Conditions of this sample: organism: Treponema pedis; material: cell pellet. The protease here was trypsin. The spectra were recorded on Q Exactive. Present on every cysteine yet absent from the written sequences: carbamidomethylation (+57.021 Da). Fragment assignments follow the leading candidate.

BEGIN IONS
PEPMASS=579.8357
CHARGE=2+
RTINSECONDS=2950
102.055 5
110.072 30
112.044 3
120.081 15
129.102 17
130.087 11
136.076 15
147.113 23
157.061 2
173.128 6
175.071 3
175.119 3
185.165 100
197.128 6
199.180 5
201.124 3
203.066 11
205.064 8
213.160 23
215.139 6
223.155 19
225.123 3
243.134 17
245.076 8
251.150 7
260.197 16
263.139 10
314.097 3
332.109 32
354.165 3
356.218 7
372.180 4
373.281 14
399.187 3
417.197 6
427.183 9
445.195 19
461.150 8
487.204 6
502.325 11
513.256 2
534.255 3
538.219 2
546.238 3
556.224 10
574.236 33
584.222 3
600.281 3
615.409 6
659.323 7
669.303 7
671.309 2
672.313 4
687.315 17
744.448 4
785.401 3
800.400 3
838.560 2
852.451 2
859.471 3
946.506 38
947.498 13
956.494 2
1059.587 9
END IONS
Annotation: 147.113 = y1; 260.197 = y2; 373.281 = y3; 502.325 = y4; 615.409 = y5; 744.448 = y6; 859.471 = y7; 946.506 = y8; 1059.587 = y9; 213.160 = b2; 129.102 = y1-H2O; 130.087 = y1-NH3; 185.165 = a2; 314.097 = SDE-H2O internal; 332.109 = SDE internal; 356.218 = IEL internal; 445.195 = LSDE internal; 487.204 = DEIE internal; 102.055 = Imm-E
Possible peptides:
  VLSDEIELIK | very strong
Modified residues: none | Calculated monoisotopic mass: 1157.6544 Da | Precursor mass error: +2.1 ppm | Backbone bonds with an ion: 9 of 9 | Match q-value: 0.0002 | Protein match: Glutamate mutase epsilon subunit (glmE, S6A3L8) | Stretches of unproven order: none